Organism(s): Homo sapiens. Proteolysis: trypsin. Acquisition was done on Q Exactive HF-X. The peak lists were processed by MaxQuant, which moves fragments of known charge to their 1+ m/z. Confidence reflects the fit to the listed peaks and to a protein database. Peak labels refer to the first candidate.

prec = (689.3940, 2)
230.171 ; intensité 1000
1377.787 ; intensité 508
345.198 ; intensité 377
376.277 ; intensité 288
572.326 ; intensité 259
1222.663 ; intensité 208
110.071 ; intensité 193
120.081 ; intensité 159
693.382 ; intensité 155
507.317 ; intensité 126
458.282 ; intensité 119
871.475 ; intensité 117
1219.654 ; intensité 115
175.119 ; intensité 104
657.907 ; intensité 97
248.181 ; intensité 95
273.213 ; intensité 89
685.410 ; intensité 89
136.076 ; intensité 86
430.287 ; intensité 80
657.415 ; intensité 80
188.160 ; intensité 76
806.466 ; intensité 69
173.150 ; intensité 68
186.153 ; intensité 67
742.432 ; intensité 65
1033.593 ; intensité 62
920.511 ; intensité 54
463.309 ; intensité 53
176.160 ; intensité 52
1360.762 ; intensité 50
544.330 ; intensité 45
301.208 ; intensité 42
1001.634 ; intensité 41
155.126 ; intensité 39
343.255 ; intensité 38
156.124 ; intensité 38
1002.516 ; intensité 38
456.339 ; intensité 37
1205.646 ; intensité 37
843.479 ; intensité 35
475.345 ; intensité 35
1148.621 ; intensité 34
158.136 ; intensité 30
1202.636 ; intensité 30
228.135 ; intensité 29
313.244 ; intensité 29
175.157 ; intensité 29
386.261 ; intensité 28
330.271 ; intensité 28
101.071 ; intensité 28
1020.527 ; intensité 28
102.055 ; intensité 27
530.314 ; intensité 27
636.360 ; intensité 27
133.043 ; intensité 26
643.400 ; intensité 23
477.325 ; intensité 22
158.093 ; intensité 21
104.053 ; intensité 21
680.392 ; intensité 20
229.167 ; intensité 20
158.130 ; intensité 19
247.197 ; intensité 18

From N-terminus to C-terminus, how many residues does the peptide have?
8 residues.

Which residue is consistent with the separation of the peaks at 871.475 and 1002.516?
The spacing of 131.041 matches methionine (M), whose residue mass is 131.040.

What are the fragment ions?
mz,ion
376.277,y1 +K(tmt)
507.317,y2 +M
636.360,y3 +E
693.382,y4 +G
806.466,y5 +L
920.511,y6 +N
1033.593,y7 +L
345.198,b1 +(tmt)-D
458.282,b2 +L
572.326,b3 +N
685.410,b4 +L
742.432,b5 +G
871.475,b6 +E
1002.516,b7 +M
430.287,a2
544.330,a3
657.415,a4
843.479,a6
680.392,parent-H2O^2
1377.787,parent
102.055,imm(E)
104.053,imm(M)
230.171,whole tag

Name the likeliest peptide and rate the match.
(tmt)-DLNLGEMK(tmt) (confidence 99%)

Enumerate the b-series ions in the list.
b1, b2, b3, b4, b5, b6 and b7.

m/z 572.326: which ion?
You are looking at b3 at m/z 572.326, which corresponds to the first 3 residues (DLN), charge 1+.

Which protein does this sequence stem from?
Programmed cell death protein 4 (PDCD4, Q53EL6), residues 190 to 197.